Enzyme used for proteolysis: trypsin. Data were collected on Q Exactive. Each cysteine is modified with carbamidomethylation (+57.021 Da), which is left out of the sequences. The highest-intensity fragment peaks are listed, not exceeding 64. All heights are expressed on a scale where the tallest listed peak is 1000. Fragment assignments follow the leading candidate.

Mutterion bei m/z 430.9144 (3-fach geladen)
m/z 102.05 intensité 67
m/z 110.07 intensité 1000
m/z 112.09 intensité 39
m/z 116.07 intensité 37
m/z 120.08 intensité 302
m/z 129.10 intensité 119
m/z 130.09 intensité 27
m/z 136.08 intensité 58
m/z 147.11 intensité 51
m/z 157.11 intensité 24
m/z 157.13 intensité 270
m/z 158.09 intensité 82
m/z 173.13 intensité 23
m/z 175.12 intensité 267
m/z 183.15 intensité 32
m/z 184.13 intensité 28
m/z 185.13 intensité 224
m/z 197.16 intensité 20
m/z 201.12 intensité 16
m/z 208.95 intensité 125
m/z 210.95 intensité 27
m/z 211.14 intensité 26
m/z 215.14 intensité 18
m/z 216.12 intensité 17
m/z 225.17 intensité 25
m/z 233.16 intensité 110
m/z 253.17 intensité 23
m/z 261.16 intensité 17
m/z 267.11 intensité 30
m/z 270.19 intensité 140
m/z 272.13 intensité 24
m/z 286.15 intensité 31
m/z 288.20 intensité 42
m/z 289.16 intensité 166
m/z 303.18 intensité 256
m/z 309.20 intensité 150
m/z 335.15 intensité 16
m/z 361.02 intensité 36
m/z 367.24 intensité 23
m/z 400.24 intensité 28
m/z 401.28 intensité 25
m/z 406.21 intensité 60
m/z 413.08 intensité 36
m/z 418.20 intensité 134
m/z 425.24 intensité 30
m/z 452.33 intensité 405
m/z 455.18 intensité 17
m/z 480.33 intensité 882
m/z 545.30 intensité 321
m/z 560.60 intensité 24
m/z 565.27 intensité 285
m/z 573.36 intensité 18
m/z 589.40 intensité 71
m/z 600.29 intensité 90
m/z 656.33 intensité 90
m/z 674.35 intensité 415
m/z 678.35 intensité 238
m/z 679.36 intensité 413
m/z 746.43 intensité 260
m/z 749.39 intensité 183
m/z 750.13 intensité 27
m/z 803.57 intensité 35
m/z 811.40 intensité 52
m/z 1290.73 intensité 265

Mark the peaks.
102.05 -> immonium E | 110.07 -> immonium H | 112.09 -> immonium R-NH3 | 157.11 -> y1-H2O | 158.09 -> y1-NH3 | 175.12 -> y1 | 183.15 -> IP-CO internal | 184.13 -> b3²⁺ | 211.14 -> IP internal | 253.17 -> b2-NH3 | 267.11 -> HE internal | 270.19 -> b2 | 286.15 -> y2-NH3 | 303.18 -> y2 | 309.20 -> b5²⁺ | 367.24 -> b3 | 406.21 -> y6²⁺ | 425.24 -> p-NH3³⁺ | 452.33 -> a4 | 480.33 -> b4 | 545.30 -> y4 | 656.33 -> y5-H2O | 674.35 -> y5 | 746.43 -> b6 | 811.40 -> y6 | 1290.73 -> p

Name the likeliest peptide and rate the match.
1. RIPLHELEQR | 99%
Probably mixed in: LALFENR, charge 2, m/z 431.74; its peaks: 185.13 -> b2 | 289.16 -> y2 | 418.20 -> y3 | 565.27 -> y4 | 678.35 -> y5 | 749.39 -> y6